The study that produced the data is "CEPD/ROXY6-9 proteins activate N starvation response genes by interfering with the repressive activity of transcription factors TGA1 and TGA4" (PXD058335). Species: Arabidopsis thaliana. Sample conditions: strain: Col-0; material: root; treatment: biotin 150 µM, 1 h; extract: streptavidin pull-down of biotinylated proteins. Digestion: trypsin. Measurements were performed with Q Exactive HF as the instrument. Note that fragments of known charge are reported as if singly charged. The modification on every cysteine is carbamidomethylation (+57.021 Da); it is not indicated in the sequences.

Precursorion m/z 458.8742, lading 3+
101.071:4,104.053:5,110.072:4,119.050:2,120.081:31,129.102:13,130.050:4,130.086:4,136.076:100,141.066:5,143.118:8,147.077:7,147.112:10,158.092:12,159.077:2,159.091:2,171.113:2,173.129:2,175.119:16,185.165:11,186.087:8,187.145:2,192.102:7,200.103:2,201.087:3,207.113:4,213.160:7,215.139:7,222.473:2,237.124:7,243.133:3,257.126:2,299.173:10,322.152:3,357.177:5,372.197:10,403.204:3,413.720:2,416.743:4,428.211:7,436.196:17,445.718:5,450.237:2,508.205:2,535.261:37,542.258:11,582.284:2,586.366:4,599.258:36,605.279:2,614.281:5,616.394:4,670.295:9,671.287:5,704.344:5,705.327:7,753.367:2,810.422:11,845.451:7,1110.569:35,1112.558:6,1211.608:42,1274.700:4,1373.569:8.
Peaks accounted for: 136.076 = imm. Y | 535.261 = y4-CH4SO | 599.258 = y4 | 436.196 = y3 | 175.119 = y1 | 158.092 = a2 | 542.258 = b5 | 372.197 = y3-CH4SO | 299.173 = b3 | 670.295 = y5 | 186.087 = b2 | 705.327 = b6 | 428.211 = b4 | 357.177 = internal-LEN | 104.053 = imm. M | 322.152 = y2
Possible sequences:
1. NALENYAYNM[Oxidation]R - secure
Mass error: -1.9 ppm | Intensity explained: 48% | Order not fixed by the main ion series: N1-A2